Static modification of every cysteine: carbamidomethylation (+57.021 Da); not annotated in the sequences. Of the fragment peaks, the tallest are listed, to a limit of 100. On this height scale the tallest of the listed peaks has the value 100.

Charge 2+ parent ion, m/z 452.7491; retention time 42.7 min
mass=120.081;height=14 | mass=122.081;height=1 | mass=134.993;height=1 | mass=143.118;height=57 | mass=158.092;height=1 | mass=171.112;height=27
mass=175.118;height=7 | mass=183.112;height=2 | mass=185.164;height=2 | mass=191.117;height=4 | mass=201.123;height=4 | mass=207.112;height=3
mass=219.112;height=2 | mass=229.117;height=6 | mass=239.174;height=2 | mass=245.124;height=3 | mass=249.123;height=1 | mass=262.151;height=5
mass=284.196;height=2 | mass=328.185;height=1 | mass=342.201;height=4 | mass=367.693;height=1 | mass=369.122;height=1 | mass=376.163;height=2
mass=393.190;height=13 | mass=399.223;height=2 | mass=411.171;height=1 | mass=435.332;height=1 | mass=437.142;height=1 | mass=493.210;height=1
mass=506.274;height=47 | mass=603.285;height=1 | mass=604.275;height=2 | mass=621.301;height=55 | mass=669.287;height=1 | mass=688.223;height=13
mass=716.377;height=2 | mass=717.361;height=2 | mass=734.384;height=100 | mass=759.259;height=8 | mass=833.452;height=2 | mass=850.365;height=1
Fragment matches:
  143.12 a2
  158.09 y1-NH3
  171.11 b2
  175.12 y1
  201.12 internal LD-CO
  229.12 internal LD
  245.12 y2-NH3
  262.15 y2
  284.20 b3
  328.19 internal VLD
  342.20 internal LDL
  367.69 y6 2+
  376.16 y3-NH3
  393.19 y3
  399.22 b4
  506.27 y4
  603.29 y5-H2O
  604.28 y5-NH3
  621.30 y5
  716.38 y6-H2O
  717.36 y6-NH3
  734.38 y6
  833.45 y7
Best match: AVLDLMSR (firm, 99%)
Modified residues: none | Elemental formula: C38H69N11O12S | Monoisotopic mass: 903.4848 Da | Precursor mass error: -1.3 ppm | Explained intensity: 85% | Bond coverage: 7 of 7 | Protein match: Intercellular adhesion molecule 2 (ICAM2, P13598) | Location: 192-199 | Species: Homo sapiens | Precursor neutral mass: 903.484 Da | Residues whose order the peaks leave open: none

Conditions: The sample analysed here came from Homo sapiens. Fragmentation mode: HCD.